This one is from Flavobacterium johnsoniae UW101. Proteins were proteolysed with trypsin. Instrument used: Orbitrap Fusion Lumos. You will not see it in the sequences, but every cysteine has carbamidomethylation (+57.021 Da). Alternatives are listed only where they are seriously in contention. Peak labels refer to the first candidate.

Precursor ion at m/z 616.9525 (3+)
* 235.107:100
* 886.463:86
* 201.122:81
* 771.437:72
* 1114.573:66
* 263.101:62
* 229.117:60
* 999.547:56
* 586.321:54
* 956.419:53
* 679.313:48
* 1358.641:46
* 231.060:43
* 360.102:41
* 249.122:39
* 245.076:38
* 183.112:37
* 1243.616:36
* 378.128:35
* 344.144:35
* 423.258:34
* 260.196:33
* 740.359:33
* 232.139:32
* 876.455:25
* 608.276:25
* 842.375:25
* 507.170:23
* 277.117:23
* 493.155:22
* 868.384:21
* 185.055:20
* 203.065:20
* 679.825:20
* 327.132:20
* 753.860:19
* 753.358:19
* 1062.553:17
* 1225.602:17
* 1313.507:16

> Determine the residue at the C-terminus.
K = lysine.

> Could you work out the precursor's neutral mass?
The neutral mass is 1847.836 Da, from (m/z − 1.00728) × 3.

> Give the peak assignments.
* 201.122 = a2
* 203.065 = int(DD-CO)
* 229.117 = b2
* 231.060 = int(DD)
* 235.107 = int(DF-CO)
* 245.076 = int(DE)
* 260.196 = y2
* 263.101 = int(DF)
* 327.132 = int(YY)
* 344.144 = b3
* 360.102 = int(DED)
* 378.128 = int(DDF)
* 423.258 = y3
* 493.155 = int(DDFD)
* 507.170 = int(DFDE)
* 586.321 = y4
* 679.825 = y11(2+)
* 753.358 = y12(2+)
* 753.860 = y12(2+) iso1
* 771.437 = y6
* 868.384 = y14(2+)
* 886.463 = y7
* 999.547 = y8
* 1114.573 = y9
* 1225.602 = y10-H2O
* 1243.616 = y10
* 1358.641 = y11

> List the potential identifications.
- IDDFDEDLDGKYYIK	secure

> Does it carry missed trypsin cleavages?
n = 1; after K11.

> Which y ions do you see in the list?
y2, y3, y4, y6, y7, y8, y9, y10, y11, y12 and y14.

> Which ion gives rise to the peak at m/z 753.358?
The ion at m/z 753.358 is y12(2+), corresponding to the last 12 residues (FDEDLDGKYYIK), charge 2+.